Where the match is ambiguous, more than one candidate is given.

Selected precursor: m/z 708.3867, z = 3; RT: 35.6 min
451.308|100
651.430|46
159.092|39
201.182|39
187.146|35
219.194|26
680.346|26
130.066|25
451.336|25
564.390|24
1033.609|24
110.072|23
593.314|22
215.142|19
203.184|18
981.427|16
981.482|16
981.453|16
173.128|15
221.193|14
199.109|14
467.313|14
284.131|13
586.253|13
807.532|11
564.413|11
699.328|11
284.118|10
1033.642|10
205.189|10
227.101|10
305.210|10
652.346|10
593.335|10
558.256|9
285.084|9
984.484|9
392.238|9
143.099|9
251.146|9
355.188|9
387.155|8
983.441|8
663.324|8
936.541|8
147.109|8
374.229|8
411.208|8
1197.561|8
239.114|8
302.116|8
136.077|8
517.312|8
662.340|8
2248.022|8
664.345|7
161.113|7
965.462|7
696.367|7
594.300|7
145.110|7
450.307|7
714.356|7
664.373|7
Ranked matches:
1. TILSSETMNIPEGVSIK(+304.21) - 75%
2. something else - 25%
Observed mass: 2122.138 Da
Ion assignments: 187.146 a(2), 215.142 b(2), 517.312 y(7)^2, 564.413 y(2), 651.430 y(3), 714.356 b(7)-H2O, 807.532 y(5), 1033.609 y(7)

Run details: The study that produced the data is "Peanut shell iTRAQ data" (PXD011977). Species of origin: Arachis hypogaea. Cleaved with trypsin. Instrument for these spectra: TripleTOF 5600.